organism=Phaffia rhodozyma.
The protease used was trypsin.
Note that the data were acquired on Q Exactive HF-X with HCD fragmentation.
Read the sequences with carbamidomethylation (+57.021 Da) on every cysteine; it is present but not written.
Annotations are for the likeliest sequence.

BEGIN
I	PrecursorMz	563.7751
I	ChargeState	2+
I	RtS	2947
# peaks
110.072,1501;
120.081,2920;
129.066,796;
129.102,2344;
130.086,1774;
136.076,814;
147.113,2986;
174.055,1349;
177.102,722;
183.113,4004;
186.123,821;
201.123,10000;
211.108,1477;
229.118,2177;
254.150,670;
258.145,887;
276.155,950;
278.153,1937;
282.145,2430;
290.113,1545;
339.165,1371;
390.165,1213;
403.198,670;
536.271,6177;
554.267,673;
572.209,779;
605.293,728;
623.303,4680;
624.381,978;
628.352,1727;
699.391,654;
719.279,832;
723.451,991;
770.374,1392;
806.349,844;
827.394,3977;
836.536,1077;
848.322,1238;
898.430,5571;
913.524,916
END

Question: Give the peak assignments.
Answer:
| m/z | ion |
|---|---|
| 120.081 | immonium F |
| 129.066 | int AG |
| 129.102 | y1-H2O+ |
| 130.086 | y1-NH3+ |
| 136.076 | immonium Y |
| 147.113 | y1+ |
| 201.123 | a2+ |
| 211.108 | b2-H2O+ |
| 229.118 | b2+ |
| 258.145 | y2-H2O+ |
| 276.155 | y2+ |
| 282.145 | b3-H2O+ |
| 339.165 | b4-H2O+ |
| 390.165 | int PYE |
| 536.271 | y4+ |
| 605.293 | y5-H2O+ |
| 623.303 | y5+ |
| 770.374 | y6+ |
| 827.394 | y7+ |
| 898.430 | y8+ |

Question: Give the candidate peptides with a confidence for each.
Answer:
  EVAGFSPYEK [confident, 99%]